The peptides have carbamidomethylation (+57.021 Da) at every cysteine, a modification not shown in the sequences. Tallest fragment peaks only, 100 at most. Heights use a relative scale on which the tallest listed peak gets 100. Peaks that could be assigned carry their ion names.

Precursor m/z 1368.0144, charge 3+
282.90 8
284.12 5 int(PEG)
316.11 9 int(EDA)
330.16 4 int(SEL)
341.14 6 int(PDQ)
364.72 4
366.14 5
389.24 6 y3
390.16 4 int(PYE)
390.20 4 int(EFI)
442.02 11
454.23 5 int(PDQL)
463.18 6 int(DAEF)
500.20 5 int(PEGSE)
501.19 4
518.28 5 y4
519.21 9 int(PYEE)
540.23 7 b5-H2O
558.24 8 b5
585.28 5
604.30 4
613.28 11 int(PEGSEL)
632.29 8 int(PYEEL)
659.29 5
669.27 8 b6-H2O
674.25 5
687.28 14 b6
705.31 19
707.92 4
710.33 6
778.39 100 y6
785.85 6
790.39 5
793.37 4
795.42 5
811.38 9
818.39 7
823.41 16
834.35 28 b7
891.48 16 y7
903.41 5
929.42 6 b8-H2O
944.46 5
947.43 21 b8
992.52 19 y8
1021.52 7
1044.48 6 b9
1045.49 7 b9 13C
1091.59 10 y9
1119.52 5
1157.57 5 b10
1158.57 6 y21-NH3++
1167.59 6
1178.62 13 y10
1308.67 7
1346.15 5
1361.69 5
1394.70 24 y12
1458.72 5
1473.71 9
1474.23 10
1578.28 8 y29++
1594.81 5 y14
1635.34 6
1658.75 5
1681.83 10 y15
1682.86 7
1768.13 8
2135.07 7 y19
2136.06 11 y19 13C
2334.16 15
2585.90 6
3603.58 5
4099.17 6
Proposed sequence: ELEDAEFIPLPEGSELPTPDQLSSISESVTLPYEELK, probability 90%
Modified residues: none | Elemental formula: C183H285N39O67 | Calculated monoisotopic mass: 4101.0093 Da | Share of listed intensity explained: 62% | Cleavages seen: 17 of 36 | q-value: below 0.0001 | Protein: non-specific serine/threonine protein kinase (NEK9, A0A671U7E6) | Precursor neutral mass: 4101.021 Da

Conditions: The sample under study is from Sparus aurata. Sample conditions: material: skin mucus; treatment: repeated net-handling. The proteins had been digested by trypsin. What were the spectra measured on? Q Exactive.